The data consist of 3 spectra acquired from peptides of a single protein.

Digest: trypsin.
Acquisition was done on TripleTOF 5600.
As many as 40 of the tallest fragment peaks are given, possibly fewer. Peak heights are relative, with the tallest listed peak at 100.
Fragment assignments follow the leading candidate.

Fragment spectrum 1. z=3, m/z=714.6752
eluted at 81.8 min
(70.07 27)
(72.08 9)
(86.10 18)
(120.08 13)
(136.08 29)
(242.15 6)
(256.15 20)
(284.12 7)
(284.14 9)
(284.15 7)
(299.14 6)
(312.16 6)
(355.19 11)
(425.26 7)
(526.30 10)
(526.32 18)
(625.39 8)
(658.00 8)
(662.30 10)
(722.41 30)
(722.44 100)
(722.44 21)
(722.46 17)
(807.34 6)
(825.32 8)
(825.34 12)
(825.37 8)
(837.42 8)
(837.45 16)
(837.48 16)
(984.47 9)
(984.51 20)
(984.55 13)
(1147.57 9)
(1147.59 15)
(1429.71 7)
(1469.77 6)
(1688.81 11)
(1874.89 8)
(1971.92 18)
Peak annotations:
425.26  y3 +HLR
526.32  y4 +T
625.39  y5 +V
722.44  y6 +P
837.45  y7 +D
984.51  y8 +F
1147.59  y9 +Y
1688.81  y14
1874.89  y15 +W
1971.92  y16 +P
984.47  b17^2
256.15  PW-CO internal
284.14  PW internal
312.16  DPV internal
662.30  PWAGSY internal
70.07  imm P
72.08  imm V
86.10  imm L/I
120.08  imm F
136.08  imm Y
Peptide candidates:
1. VAPWAGSYYYFDPVTHLR, 99%

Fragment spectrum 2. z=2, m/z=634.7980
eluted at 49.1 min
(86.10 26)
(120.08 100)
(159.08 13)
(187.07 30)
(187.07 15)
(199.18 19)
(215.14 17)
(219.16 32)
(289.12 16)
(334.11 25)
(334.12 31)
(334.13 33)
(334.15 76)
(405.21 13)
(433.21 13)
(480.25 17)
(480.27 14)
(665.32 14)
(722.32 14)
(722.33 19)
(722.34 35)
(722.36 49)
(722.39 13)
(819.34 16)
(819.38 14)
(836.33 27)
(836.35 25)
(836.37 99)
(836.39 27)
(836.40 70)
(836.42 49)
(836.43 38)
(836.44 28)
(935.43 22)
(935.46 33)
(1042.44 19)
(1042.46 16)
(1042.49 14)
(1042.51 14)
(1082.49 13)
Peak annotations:
480.25  y4
665.32  y6 +GQ
722.36  y7 +G
836.39  y8 +N
935.46  y9 +V
1082.49  y10 +F
187.07  b2 +GE
334.15  b3 +F
433.21  b4 +V
819.38  y8-NH3
159.08  a2
405.21  a4
120.08  imm F
Peptide candidates:
1. GEFVNGGQTMTK, 99%

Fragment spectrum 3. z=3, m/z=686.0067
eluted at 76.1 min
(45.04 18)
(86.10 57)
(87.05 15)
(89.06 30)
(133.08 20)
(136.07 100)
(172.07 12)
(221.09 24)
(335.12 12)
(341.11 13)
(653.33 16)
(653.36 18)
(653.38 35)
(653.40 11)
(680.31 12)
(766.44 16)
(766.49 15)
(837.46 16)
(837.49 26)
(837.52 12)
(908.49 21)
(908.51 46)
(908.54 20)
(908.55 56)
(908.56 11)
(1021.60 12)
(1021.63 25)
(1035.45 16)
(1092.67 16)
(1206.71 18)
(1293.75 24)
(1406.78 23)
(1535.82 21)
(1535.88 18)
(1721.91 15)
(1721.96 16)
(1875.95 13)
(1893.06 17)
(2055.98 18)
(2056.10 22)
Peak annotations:
653.38  y6
766.44  y7 +L
837.49  y8 +A
908.54  y9 +A
1021.63  y10 +I
1092.67  y11 +A
1206.71  y12 +N
1293.75  y13 +S
1406.78  y14 +L
1535.88  y15 +E
1721.91  y17 +GE
1893.06  y19 +GN
221.09  b2 +YG
1035.45  b10
1875.95  y19-NH3
86.10  imm L/I
87.05  imm N
136.07  imm Y
Peptide candidates:
1. YGNGEELSNAIAALHQAGLK, 99%

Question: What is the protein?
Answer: dextransucrase (Lreu_1346, A5VL73, Limosilactobacillus reuteri).

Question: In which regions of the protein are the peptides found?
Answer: VAPWAGSYYYFDPVTHLR (332-349), GEFVNGGQTMTK (964-975), YGNGEELSNAIAALHQAGLK (1194-1213).

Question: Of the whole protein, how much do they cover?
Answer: Residue count: 50 covered of 1363 total (4%).